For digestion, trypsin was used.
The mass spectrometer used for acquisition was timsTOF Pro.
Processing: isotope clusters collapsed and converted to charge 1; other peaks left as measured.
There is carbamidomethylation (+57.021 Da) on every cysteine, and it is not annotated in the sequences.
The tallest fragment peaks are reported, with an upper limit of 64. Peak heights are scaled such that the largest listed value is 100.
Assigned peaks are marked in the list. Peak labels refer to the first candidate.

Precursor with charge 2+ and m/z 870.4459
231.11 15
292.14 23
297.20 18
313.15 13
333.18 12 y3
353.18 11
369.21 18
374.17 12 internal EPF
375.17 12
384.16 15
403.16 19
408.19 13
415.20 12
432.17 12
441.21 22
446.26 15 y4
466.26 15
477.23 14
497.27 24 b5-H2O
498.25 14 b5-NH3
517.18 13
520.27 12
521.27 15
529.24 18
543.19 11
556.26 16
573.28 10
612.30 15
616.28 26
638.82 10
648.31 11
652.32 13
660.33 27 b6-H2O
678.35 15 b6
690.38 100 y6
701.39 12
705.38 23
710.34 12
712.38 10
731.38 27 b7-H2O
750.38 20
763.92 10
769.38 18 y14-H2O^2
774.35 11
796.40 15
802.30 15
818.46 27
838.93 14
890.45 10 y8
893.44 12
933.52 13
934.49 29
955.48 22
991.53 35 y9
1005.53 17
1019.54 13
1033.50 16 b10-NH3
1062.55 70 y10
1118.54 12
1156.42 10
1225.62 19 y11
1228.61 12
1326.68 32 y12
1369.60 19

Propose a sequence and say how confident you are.
1. ALTQTYATAEPFIDAK (prob. 0.99)

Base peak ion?
The annotation at m/z 690.38 is y6, which stands for the last 6 residues (PFIDAK), charge 1+.

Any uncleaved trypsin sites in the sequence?
There are none.

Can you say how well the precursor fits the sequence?
theoretical_mz=870.4462; error=-0.3 ppm.

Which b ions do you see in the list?
b6.